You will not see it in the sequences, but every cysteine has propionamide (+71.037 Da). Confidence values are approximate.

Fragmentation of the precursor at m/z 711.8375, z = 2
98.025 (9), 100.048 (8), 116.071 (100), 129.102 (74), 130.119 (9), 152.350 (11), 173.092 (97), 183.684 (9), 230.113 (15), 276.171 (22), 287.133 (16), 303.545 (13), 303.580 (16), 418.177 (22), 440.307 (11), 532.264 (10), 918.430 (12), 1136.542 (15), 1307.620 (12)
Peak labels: y1 = 116.07, y2 = 173.09, b2 = 276.17, y5 = 418.18, y4 = 287.13, y3 = 230.11, b11 = 1136.54, b14 = 1307.62
Best hit: FKPSASTSQAMGGGP
Confidence: fairly confident
Mods: none
Formula: C60H95N17O21S
Intensity explained: 62%
Bond coverage: 6 of 14
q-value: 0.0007
Organism: Bos taurus
Observed mass: 1421.660 Da
Cleavage: one end was not made by the enzyme
Residues whose order the peaks leave open: F1-K2, P3-A10

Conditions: organism=Bos taurus. Conditions of this sample: strain: German Holstein; material: kidney cortex and medulla; medium: total mixed ration, 15% crude protein. Digestion of the proteins employed trypsin. Tandem mass spectra were obtained on Q Exactive HF.